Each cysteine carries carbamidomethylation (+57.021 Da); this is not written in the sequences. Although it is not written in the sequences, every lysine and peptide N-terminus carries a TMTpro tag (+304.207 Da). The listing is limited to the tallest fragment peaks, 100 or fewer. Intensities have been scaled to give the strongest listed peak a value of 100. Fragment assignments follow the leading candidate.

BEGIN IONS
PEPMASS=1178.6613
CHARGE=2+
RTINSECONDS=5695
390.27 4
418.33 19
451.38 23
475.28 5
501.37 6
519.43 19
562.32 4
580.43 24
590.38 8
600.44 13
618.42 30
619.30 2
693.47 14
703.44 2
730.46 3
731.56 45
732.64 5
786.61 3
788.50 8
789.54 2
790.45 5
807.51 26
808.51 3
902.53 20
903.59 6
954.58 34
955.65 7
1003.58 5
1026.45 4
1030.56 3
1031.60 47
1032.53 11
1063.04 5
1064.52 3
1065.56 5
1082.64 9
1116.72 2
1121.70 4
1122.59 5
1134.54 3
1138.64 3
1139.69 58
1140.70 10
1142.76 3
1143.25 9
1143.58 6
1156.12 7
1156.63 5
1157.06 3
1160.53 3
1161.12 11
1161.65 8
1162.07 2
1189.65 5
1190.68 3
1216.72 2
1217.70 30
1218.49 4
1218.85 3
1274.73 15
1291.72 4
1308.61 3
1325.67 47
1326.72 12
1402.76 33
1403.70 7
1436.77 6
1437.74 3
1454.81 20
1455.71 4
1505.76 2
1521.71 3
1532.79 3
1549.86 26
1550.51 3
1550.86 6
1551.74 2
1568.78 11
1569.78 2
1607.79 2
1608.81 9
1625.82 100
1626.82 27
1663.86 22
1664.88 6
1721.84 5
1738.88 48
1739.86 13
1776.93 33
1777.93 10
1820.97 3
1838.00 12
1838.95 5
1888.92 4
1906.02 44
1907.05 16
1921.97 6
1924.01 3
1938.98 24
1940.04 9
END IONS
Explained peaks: 451.38 [y1 +K], 580.43 [y2 +E], 693.47 [y3 +I], 807.51 [y4 +N], 954.58 [y5 +F], 1082.64 [y6 +Q], 1139.69 [y7 +G], 1325.67 [y8 +W], 1454.81 [y9 +E], 1568.78 [y10 +N], 1625.82 [y11 +G], 1738.88 [y12 +I], 1838.00 [y13 +V], 1938.98 [y14 +T], 418.33 [b1 +L], 519.43 [b2 +T], 618.42 [b3 +V], 731.56 [b4 +I], 788.50 [b5 +G], 902.53 [b6 +N], 1031.60 [b7 +E], 1217.70 [b8 +W], 1274.73 [b9 +G], 1402.76 [b10 +Q], 1549.86 [b11 +F], 1663.86 [b12 +N], 1776.93 [b13 +I], 1906.02 [b14 +E], 562.32 [y2-H2O], 790.45 [y4-NH3], 1065.56 [y6-NH3], 1121.70 [y7-H2O], 1122.59 [y7-NH3], 1308.61 [y8-NH3], 1436.77 [y9-H2O], 1607.79 [y11-H2O], 1608.81 [y11-NH3], 1721.84 [y12-NH3], 1820.97 [y13-NH3], 1921.97 [y14-NH3], 501.37 [b2-H2O], 600.44 [b3-H2O], 1532.79 [b11-NH3], 1888.92 [b14-NH3], 390.27 [a1], 590.38 [a3], 703.44 [a4], 1003.58 [a7], 619.30 [b3 iso1], 732.64 [b4 iso1], 808.51 [y4 iso1], 903.59 [b6 iso1], 955.65 [y5 iso1], 1032.53 [b7 iso1], 1140.70 [y7 iso1], 1326.72 [y8 iso1], 1403.70 [b10 iso1], 1455.71 [y9 iso1], 1569.78 [y10 iso1], 1626.82 [y11 iso1], 1664.88 [b12 iso1], 1739.86 [y12 iso1], 1777.93 [b13 iso1], 1838.95 [y13 iso1], 1907.05 [b14 iso1], 1940.04 [y14 iso1]
Proposed peptide: LTVIGNEWGQFNIEK (0.99)
Modifications: only the fixed ones
Chemical formula: C96[13C]14H172N22[15N]4O30
Calculated mass: 2355.3084 Da
Mass error: -0.1 ppm
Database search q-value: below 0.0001
Organism: Streptomyces formicae
Measured neutral mass: 2355.308 Da
Order taken from the database: none

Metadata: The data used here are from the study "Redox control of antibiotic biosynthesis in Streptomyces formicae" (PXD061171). Sampled organism(s): Streptomyces formicae. Enzyme: trypsin. Data were collected with CID fragmentation on Orbitrap Eclipse. Expect fragment mass errors of up to 0.5 m/z.